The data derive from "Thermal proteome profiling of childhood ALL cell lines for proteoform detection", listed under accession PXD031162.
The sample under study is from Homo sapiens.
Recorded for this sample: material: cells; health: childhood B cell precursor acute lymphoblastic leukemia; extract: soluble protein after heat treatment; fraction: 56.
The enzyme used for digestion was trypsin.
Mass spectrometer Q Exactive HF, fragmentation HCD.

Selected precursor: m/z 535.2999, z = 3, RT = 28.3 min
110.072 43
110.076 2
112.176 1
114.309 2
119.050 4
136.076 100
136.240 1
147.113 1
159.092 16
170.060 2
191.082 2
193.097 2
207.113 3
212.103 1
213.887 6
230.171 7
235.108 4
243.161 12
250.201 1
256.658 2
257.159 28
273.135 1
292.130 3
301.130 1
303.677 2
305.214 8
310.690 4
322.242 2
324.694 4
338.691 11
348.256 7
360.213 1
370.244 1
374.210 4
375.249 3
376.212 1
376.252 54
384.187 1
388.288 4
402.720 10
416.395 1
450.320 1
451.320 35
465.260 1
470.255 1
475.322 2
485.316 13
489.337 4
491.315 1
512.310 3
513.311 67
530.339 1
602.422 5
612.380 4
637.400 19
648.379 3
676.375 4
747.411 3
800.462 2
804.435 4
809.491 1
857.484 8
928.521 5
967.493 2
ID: (+304.21)-AHYAGYWK(+304.21) (secure)
Elemental formula: C65[13C]14H112N14[15N]4O17
Intensity explained: 83%
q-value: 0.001
Protein's organism: Homo sapiens
Measured neutral mass: 1602.878 Da
Specificity: one end was not made by the enzyme
Peak labels:
- imm(H), 110.07
- imm(Y), 136.08
- imm(W), 159.09
- YA-CO internal, 207.11
- YA internal, 235.11
- b2++, 257.16
- HY-CO internal, 273.14
- YAG internal, 292.13
- HY internal, 301.13
- whole tag, 305.21
- y2-NH3++, 310.69
- b3++, 338.69
- a1, 348.26
- b4++, 374.21
- b1, 376.25
- b5++, 402.72
- y1, 451.32
- a2, 485.32
- b2, 513.31
- y2, 637.40
- a3, 648.38
- b3, 676.38
- b4, 747.41
- y3, 800.46
- b5, 804.44
- y4, 857.48
- y5, 928.52
- b6, 967.49